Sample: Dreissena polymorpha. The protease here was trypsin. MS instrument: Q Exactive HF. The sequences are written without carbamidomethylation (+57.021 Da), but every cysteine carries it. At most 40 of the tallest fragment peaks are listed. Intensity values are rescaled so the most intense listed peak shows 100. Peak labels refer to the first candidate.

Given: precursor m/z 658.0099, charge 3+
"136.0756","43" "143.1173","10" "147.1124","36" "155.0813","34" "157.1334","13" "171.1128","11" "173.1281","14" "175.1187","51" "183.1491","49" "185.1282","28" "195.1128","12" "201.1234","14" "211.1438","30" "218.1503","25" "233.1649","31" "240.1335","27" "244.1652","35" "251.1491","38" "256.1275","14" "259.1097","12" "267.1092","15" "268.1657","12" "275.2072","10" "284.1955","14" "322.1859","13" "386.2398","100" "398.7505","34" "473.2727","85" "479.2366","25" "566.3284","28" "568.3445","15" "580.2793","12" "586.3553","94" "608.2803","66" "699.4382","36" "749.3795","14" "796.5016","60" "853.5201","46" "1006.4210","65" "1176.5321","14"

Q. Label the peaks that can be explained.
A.
m/z 143.1173: int. LG-28
m/z 147.1124: y1
m/z 155.0813: int. GP
m/z 171.1128: int. LG
m/z 183.1491: int. PL-28
m/z 201.1234: y2-17
m/z 211.1438: int. PL
m/z 218.1503: y2
m/z 240.1335: int. PAA
m/z 256.1275: int. SPA
m/z 267.1092: int. HE
m/z 268.1657: int. LGP
m/z 386.2398: y4
m/z 398.7505: y8^2
m/z 473.2727: y5
m/z 479.2366: b5
m/z 568.3445: y6-18
m/z 586.3553: y6
m/z 608.2803: b6
m/z 699.4382: y7
m/z 796.5016: y8
m/z 853.5201: y9
m/z 1006.4210: b10
m/z 1176.5321: b12

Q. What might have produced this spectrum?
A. VNAGHEPDADLGPLISPAAK (98%)

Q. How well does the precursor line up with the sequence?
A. The computed m/z is 658.0093; the error is therefore +0.9 ppm.

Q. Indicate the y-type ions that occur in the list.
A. y1, y2, y4, y5, y6, y7, y8 and y9.

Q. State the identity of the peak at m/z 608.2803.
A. The identity of the m/z 608.2803 peak is b6: the first 6 residues (VNAGHE), charge 1+.

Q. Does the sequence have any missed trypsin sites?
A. Zero.